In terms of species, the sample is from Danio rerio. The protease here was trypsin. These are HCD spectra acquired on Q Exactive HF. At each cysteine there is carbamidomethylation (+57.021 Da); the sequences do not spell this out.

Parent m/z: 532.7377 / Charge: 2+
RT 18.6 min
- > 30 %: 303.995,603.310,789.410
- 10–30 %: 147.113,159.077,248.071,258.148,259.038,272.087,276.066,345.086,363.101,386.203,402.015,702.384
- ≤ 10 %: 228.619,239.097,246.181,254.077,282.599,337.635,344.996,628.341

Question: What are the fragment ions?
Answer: y1 147.113; y2 246.181; a2 248.071; b2 276.066; b3-H2O 345.086; b3 363.101; y7-H2O++ 386.203; y5 603.310; y6 702.384; y7 789.410

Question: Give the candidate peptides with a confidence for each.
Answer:
1) DCSVNDQVK 99%